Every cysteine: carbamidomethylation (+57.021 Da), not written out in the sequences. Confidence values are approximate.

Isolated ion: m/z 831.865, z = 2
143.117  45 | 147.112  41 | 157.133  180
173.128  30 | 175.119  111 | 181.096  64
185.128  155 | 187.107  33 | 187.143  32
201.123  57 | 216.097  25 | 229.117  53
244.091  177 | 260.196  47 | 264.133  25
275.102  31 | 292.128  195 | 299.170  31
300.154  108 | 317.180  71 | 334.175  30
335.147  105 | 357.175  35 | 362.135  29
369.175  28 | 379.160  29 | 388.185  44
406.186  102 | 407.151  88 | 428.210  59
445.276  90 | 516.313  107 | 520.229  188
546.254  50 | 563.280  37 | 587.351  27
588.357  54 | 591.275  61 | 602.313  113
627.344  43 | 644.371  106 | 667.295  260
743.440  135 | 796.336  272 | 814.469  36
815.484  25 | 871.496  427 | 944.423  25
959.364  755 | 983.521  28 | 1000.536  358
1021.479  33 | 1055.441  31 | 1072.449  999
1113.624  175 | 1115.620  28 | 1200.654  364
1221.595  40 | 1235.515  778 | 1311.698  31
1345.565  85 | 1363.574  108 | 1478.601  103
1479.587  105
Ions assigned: y8 1072.45; y9 1235.52; y7 959.36; y6 796.34; y5 667.30; internal QY 292.13; y4 520.23; a2 157.13; internal DQ 244.09; b2 185.13; y1 175.12; b3 300.15; y10 1363.57; y2 335.15; y11 1478.60; y3 406.19; y10-H2O 1345.57; b5 591.28; b4 428.21; internal LD-CO 201.12; internal LD 229.12; a5 563.28; internal LDQ 357.18; internal DQ-CO 216.10; internal QY-CO 264.13
Plausible peptides:
#1 ALDQYLM[+31.9898]EFNACR [very likely]
Chemical formula: C70H107N19O24S2
Calculated mass: 1661.7178 Da
Intensity explained: 62%
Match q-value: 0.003
Protein: Complement component C8 alpha chain (C8A, P07357)
Residues: 486-498
Species: Homo sapiens
Precursor neutral mass: 1661.715 Da
Order not fixed by the main ion series: A1-L2

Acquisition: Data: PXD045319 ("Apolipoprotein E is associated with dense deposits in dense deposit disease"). The sample was obtained from Homo sapiens. The sample: material: laser-microdissected glomeruli (FFPE kidney biopsy); clinical group: dense deposit disease. Proteins were subjected to digestion with trypsin.